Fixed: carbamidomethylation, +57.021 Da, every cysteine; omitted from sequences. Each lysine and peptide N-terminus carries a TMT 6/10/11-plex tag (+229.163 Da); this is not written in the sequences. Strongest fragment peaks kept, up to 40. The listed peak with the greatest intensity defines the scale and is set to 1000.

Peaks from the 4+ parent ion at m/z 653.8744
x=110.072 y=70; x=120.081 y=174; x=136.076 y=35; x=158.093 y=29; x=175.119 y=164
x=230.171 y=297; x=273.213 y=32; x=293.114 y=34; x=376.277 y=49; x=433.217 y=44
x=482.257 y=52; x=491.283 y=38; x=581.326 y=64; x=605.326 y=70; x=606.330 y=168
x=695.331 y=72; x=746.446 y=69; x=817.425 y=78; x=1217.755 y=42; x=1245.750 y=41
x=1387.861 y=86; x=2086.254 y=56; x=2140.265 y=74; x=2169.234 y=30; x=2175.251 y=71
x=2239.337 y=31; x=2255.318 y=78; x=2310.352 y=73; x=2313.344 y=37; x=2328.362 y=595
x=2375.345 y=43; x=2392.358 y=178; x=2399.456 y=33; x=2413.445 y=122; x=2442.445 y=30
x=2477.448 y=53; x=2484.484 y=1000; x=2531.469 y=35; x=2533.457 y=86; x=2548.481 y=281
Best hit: SVETLKEM[+15.9949]IKSGM[+15.9949]NVAR
Assignment confidence: low, 60%
Precursor neutral mass: 2611.468 Da
Fragment matches:
175.12  y1
1245.75  b7
158.09  y1-NH3
1217.76  a7
230.17  intact tag

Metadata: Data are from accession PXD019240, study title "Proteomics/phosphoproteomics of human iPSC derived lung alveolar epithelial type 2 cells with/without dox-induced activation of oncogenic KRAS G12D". Species: Homo sapiens. Conditions of this sample: strain: iPSC line with NKX2-1 GFP and SFTPC tdTomato reporters; material: iPSC-derived alveolar epithelial type 2 cells; genotype: doxycycline-inducible KRAS G12D in AAVS1; extract: whole proteome; tmt mix: doxycycline vs vehicle. The protease here was trypsin. The data come from Q Exactive HF-X. Fragment m/z values are singly charged equivalents where a charge could be assigned, and as recorded otherwise.